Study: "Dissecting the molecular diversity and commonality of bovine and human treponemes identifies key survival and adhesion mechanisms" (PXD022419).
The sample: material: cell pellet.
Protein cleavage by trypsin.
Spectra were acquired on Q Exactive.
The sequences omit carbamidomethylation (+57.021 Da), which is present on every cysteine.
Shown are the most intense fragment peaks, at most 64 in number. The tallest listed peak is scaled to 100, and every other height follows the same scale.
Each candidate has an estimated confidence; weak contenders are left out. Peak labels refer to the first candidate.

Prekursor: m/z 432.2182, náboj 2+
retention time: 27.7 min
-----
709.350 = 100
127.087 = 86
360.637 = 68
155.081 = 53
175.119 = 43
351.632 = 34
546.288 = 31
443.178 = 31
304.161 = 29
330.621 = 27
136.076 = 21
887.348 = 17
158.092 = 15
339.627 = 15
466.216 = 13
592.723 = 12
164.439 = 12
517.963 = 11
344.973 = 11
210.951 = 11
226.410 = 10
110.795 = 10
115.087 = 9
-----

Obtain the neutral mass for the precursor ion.
It is 862.422 Da, since (m/z − 1.00728) × 2 gives that value.

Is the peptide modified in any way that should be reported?
Negative.

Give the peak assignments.
127.087 is a2; 136.076 is Imm-Y; 155.081 is b2; 158.092 is y1-NH3; 175.119 is y1; 304.161 is y2; 546.288 is y4; 709.350 is y5

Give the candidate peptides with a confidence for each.
GPYLEER
Match confidence: strong

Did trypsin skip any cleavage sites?
The peptide contains none.

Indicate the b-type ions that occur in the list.
b2.